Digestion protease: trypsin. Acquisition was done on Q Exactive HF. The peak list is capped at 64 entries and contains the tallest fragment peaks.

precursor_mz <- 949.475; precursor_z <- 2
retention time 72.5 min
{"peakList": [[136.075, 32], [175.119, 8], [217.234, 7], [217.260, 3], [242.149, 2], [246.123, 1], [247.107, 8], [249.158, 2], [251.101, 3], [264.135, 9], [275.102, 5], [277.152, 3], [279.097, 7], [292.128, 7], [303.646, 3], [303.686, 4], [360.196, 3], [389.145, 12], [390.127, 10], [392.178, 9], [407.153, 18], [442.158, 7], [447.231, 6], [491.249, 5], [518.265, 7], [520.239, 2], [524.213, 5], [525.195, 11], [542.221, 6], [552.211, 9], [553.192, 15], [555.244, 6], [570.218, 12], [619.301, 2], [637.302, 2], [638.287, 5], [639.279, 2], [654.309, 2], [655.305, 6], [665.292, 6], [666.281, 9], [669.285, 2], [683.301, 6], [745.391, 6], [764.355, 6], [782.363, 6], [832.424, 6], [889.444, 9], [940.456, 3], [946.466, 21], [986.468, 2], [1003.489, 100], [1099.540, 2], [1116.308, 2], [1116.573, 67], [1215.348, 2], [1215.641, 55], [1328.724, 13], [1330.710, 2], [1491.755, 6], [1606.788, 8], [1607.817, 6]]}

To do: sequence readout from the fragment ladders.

A neutral mass of 1896.935 Da follows from the precursor at m/z 949.475 with charge 2+.

Start at 19.018 (water plus a proton) and follow the y series from the C-terminus:
y1 175.119: +156.101 = R
y3 360.196: +185.077 = tentatively A + N, or G + Q, order unknown
y4 447.231: +87.035 = S
y5 518.265: +71.034 = A
y 745.391: +227.126 = tentatively A + R, or L/I + N, or Q + V, order unknown
y 832.424: +87.033 = S
y 889.444: +57.020 = G
y 946.466: +57.022 = G
y 1003.489: +57.023 = G
y 1116.573: +113.084 = L/I
y 1215.641: +99.068 = V
y 1328.724: +113.083 = L/I
The last y ion falls 569.22 short of MH+, which corresponds to a gap that this step does not resolve

b-ion series, N-terminus onward, starting at 1.007 (a proton):
b2 292.128: +291.121 = tentatively Q + Y, order unknown
b3 407.153: +115.025 = D
b4 570.218: +163.065 = Y
b5 683.301: +113.083 = L/I
b6 782.363: +99.062 = V

That gives (291.121 Da)DYLVLGGGS(227.126 Da)AS(185.077 Da)R; these steps do not settle the rest. L = Leu or Ile.

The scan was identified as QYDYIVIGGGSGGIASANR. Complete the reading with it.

291.121 Da is QY, whose residues add up to 291.122.
227.126 Da is GGI, whose residues add up to 227.127.
185.077 Da is AN, whose residues add up to 185.080.
Calculated mass 1896.933 Da; observed 1896.935 Da.

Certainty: 99%
Fragment matches:
136.075  imm(Y)
175.119  y1
242.149  int(GIA)
249.158  int(YI-CO)
251.101  int(YD-CO)
264.135  a2
275.102  b2-NH3
277.152  int(YI)
279.097  int(YD)
292.128  b2
360.196  y3
389.145  b3-H2O
390.127  b3-NH3
392.178  int(DYI)
407.153  b3
442.158  int(YDY)
447.231  y4
491.249  int(DYIV)
518.265  y5
542.221  a4
552.211  b4-H2O
553.192  b4-NH3
555.244  int(YDYI)
570.218  b4
655.305  a5
665.292  b5-H2O
666.281  b5-NH3
683.301  b5
745.391  y8
764.355  b6-H2O
782.363  b6
832.424  y9
889.444  y10
940.456  prec-H2O++
946.466  y11
986.468  y12-NH3
1003.489  y12
1099.540  y13-NH3
1116.573  y13
1215.641  y14
1328.724  y15